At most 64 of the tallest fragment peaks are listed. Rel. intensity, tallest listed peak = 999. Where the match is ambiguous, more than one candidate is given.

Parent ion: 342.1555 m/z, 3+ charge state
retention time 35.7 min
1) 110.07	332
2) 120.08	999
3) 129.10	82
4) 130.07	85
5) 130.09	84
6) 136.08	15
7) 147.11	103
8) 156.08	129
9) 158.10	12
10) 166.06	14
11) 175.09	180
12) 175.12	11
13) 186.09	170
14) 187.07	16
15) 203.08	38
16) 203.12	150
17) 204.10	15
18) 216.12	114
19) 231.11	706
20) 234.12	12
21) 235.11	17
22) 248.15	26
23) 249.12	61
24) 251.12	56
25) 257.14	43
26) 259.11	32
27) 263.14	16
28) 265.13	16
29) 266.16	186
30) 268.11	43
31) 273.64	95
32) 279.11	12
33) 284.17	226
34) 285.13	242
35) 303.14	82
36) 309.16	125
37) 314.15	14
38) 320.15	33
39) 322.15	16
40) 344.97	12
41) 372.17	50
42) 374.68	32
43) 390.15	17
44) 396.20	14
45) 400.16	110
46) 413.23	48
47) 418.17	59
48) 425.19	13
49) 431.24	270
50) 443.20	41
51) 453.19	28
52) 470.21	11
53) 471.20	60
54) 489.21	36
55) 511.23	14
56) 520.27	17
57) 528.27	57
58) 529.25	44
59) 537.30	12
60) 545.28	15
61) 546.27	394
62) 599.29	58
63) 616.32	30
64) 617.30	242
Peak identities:
- y1 +K, 147.11
- y2 +H, 284.17
- y3 +F, 431.24
- y3^2, 216.12
- y4 +N(deam), 546.27
- y4^2, 273.64
- y5 +A, 617.30
- y5^2, 309.16
- y6^2 +M, 374.68
- y1-H2O, 129.10
- y1-NH3, 130.09
- y2-H2O, 266.16
- y3-H2O, 413.23
- y4-NH3^2, 265.13
- b2-H2O, 259.11
- b3-H2O, 390.15
- a2, 249.12
- int MA-CO, 175.09
- int AN(deam), 187.07
- int MA, 203.08
- int FH-CO, 257.14
- int FH, 285.13
- int N(deam)FH, 400.16
- int AN(deam)FH, 471.20
- immonium H, 110.07
- immonium F, 120.08
Likeliest peptide: EFMAN(deam)FHK [99%]
Theoretical neutral mass: 1023.4484 Da
Mass error: -3.6 ppm
Intensity explained: 66%
Bonds covered: 6 of 7
Source protein: Beta-1,4-galactosyltransferase 4 (B4GALT4, O60513)
Taxon: Homo sapiens
Observed mass: 1023.445 Da
Order taken from the database: E1-F2

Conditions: The sample analysed here came from Homo sapiens. Proteolytic enzyme: trypsin. Ion dissociation was performed by HCD.